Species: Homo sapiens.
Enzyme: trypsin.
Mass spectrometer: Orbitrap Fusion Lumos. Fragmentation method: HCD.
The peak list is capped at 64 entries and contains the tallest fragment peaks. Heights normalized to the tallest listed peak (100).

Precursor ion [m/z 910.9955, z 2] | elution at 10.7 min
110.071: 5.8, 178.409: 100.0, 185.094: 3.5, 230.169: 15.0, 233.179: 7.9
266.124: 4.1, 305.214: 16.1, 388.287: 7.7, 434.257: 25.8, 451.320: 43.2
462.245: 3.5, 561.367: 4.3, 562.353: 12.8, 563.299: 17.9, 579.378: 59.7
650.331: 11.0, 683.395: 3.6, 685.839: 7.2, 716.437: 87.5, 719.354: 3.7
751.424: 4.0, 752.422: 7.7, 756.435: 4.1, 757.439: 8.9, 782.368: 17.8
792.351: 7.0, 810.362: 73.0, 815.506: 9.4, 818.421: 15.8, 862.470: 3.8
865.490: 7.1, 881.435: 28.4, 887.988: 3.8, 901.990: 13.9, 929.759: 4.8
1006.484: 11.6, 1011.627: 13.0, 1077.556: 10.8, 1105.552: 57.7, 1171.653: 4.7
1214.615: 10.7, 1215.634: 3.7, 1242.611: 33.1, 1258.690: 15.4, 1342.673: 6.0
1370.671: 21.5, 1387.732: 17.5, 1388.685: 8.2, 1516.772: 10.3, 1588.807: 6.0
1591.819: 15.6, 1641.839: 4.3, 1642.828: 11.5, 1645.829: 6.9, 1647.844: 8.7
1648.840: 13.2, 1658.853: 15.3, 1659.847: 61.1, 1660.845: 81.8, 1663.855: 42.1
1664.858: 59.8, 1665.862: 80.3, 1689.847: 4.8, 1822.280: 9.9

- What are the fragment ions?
  110.071: immonium H
266.124: HQ internal
305.214: whole tag
434.257: b1
451.320: y1
462.245: PVHQ internal
561.367: y2-H2O
562.353: y2-NH3
563.299: b2
579.378: y2
650.331: b3
685.839: b9++
716.437: y3
782.368: a4
792.351: b4-H2O
810.362: b4
815.506: y4
901.990: precursor-H2O++
1006.484: b6
1011.627: y6
1077.556: a7
1105.552: b7
1171.653: y7
1214.615: a8
1242.611: b8
1258.690: y8
1342.673: a9
1370.671: b9
1387.732: y9

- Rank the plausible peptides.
  #1 [TMTpro]-EESC[Carbamidomethyl]VPVHQK[TMTpro], probability 99%

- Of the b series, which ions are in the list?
  b1, b2, b3, b4, b6, b7, b8 and b9.

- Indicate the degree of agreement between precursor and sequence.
  The expected m/z is 910.9947, making the error +0.9 ppm.